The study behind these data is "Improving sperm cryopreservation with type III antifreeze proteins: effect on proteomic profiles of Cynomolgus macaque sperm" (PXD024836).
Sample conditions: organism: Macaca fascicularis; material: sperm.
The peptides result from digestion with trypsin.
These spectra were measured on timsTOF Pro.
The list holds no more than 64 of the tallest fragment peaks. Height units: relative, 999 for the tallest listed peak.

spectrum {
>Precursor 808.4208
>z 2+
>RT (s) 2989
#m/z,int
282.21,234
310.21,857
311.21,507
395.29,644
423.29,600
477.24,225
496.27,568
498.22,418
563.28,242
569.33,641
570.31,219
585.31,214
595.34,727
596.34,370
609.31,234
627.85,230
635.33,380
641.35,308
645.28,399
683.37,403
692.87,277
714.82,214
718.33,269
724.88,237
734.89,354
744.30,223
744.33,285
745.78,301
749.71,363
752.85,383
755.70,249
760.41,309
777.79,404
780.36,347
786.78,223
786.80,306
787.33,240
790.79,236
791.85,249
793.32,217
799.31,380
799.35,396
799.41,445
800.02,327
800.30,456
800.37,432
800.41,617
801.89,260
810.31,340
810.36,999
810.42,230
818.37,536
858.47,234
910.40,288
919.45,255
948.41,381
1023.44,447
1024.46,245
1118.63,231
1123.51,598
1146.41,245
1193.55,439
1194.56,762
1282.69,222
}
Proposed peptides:
#1 LPVIPGSHAVFYTTN (prob. 0.70)
Precursor neutral mass: 1614.827 Da
Fragment ions:
y4: 498.22
y5: 645.28
y11: 1193.55
b3: 310.21
b4: 423.29
b11: 1118.63
b12^2: 641.35
a3: 282.21
precursor-18^2: 799.41